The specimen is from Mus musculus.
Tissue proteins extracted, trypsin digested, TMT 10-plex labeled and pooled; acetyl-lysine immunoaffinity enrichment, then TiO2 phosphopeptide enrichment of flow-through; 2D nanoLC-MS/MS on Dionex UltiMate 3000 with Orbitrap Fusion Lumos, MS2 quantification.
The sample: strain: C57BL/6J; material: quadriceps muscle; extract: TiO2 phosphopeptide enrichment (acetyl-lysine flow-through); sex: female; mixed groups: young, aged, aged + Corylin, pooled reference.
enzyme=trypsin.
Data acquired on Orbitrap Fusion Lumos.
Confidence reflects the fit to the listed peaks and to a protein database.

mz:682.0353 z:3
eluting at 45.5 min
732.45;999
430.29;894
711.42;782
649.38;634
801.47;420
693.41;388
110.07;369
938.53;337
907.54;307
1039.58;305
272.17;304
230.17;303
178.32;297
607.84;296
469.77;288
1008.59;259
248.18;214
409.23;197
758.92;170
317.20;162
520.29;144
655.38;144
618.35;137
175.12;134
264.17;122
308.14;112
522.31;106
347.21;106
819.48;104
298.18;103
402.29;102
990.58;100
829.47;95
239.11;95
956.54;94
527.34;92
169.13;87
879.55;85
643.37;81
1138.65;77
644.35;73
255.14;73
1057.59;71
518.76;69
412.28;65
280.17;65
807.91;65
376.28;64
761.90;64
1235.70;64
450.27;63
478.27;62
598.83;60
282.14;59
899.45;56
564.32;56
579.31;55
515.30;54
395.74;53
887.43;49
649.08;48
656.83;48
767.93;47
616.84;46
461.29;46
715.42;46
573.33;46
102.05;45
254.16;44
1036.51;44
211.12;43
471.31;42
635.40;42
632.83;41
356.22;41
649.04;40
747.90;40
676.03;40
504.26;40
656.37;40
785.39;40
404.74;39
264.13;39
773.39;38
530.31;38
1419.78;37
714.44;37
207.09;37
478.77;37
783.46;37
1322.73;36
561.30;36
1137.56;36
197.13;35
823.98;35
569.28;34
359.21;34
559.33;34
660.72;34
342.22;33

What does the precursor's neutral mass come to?
The expression (m/z − 1.00728) × 3 evaluates to 2043.084 Da.

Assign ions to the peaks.
175.12	y1 +R
272.17	y2 +P
409.23	y3 +H
522.31	y4 +L
635.40	y5 +L
732.45	y6 +P
899.45	y7 +S(+79.97)
1036.51	y8 +H
518.76	y8++
1137.56	y9 +T
569.28	y9++
807.91	y14++
317.20	b1 +(+229.16)-S
430.29	b2 +L
527.34	b3 +P
711.42	b5 +PS
907.54	b7 +PV
1008.59	b8 +T
573.33	b9++ +H
656.83	b10++ +S(+79.97)
761.90	b12++ +PL
254.16	y2-H2O
255.14	y2-NH3
715.42	y6-NH3
801.47	y7-H3PO4
938.53	y8-H3PO4
469.77	y8-H3PO4++
1039.58	y9-H3PO4
520.29	y9-H3PO4++
1138.65	y10-H3PO4
1235.70	y11-H3PO4
618.35	y11-H3PO4++
1322.73	y12-H3PO4
1419.78	y13-H3PO4
758.92	y14-H3PO4++
412.28	b2-H2O
693.41	b5-H2O
990.58	b8-H2O
564.32	b9-H2O++
607.84	b10-H3PO4++
656.37	b11-H3PO4++
402.29	a2
879.55	a7
649.38	parent-H3PO4+++
676.03	parent-H2O+++
169.13	PV-CO internal
197.13	PV internal
211.12	TH-CO internal
239.11	TH internal
264.13	PPS-H2O internal
280.17	PVT-H2O internal
282.14	PPS internal
298.18	PVT internal
461.29	PLLH internal
478.27	PPSPV internal
579.31	PPSPVT internal
110.07	immonium H
230.17	cleaved tag

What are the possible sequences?
(+229.16)-SLPPSPVTHS(+79.97)PLLHPR (confidence 0.99)

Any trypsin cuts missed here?
Missed sites: 0.

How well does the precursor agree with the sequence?
We calculate m/z 682.0363, so the error is -1.4 ppm.

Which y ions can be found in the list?
y1, y2, y3, y4, y5, y6, y7, y8, y9 and y14.

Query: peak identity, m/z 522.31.
The annotation at m/z 522.31 is y4, which stands for the last 4 residues (LHPR), charge 1+.